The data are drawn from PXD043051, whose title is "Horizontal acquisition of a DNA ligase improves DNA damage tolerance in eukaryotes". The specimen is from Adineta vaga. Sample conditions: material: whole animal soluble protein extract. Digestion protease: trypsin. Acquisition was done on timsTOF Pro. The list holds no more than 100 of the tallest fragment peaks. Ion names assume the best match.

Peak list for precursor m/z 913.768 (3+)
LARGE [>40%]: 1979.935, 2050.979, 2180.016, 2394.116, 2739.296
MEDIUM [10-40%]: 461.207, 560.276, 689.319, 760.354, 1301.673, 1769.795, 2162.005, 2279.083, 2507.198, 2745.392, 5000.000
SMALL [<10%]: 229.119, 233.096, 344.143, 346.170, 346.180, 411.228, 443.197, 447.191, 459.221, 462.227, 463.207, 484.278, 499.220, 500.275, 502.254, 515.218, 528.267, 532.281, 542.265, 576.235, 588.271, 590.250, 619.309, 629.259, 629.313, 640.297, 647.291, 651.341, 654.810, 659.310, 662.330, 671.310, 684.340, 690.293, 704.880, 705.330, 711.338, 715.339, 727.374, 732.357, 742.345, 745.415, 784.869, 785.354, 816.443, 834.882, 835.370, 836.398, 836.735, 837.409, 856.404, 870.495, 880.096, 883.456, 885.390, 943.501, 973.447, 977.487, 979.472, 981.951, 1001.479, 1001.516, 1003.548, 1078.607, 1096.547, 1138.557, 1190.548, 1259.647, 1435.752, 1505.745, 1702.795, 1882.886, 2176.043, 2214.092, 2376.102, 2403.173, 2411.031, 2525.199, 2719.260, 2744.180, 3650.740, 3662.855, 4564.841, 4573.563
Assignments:
int(ID): 229.12
b2: 233.10
b3: 346.18
b4-H2O: 443.20
b4: 461.21
a5: 532.28
b5-H2O: 542.27
b5: 560.28
y10++: 619.31
b6-H2O: 671.31
b6: 689.32
y12++: 705.33
a7: 732.36
b7-H2O: 742.35
b7: 760.35
y13++: 785.35
y14++: 834.88
y17-NH3++: 981.95
y8: 1001.48
y15: 1769.80
y16: 1882.89
y17: 1979.94
y18: 2050.98
y19-H2O: 2162.01
y19: 2180.02
y20: 2279.08
y21-H2O: 2376.10
y21: 2394.12
y22: 2507.20
p: 2739.30
Proposed peptide: TMIDVEAPITVC[Carbamidomethyl]GDVHGQYFDLMK
Confidence: 99%
Modifications: carbamidomethylation on C12
Molecular formula: C120H187N29O38S3
Matched intensity: 68%
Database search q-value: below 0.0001
Order not shown by the fragments: T1-M2, G13-D14, V15-H16, G17-K24